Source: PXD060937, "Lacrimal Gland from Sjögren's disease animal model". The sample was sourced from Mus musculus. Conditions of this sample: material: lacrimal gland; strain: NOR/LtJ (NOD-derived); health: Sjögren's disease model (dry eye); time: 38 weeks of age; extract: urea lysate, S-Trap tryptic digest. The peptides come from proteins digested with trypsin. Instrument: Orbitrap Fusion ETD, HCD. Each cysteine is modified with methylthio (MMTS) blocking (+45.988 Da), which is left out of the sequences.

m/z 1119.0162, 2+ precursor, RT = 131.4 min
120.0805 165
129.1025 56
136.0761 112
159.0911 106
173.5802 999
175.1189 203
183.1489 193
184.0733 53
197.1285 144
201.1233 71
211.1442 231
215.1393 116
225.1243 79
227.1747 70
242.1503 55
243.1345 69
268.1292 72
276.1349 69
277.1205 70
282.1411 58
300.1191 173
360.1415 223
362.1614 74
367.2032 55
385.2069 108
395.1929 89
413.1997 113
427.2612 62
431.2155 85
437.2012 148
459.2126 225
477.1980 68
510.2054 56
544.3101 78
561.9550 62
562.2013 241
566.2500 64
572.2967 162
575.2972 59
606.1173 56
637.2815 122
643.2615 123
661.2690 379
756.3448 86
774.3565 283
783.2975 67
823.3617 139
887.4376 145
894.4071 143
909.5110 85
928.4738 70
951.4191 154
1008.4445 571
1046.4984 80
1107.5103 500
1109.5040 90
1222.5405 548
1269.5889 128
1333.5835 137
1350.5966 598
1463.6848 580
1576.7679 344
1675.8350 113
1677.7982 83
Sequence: SDPLCVLLQDVGGAWAELCR
Match probability: 99%
Lower-ranked matches: none
PTMs: only the fixed ones; Theoretical neutral mass: 2236.0149 Da; Error: +1.3 ppm; Bonds covered: 16 of 19; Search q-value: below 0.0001; Taxon: Mus musculus
Matched peaks: 159.0911 Imm-W; 175.1189 y1; 183.1489 PL-CO internal; 211.1442 PL internal; 215.1393 EL-CO internal; 225.1243 EL-H2O internal; 227.1747 LL internal; 242.1503 LQ internal; 243.1345 EL internal; 300.1191 b3; 360.1415 PLC internal; 385.2069 a4; 395.1929 b4-H2O; 413.1997 b4; 437.2012 y3; 459.2126 PLCV internal; 562.2013 b5; 566.2500 y4; 572.2967 PLCVL internal; 637.2815 y5; 643.2615 b6-H2O; 661.2690 b6; 756.3448 b7-H2O; 774.3565 b7; 823.3617 y6; 887.4376 b8; 894.4071 y7; 951.4191 y8; 1008.4445 y9; 1107.5103 y10; 1222.5405 y11; 1269.5889 b12-NH3; 1333.5835 y12-NH3; 1350.5966 y12; 1463.6848 y13; 1576.7679 y14; 1675.8350 y15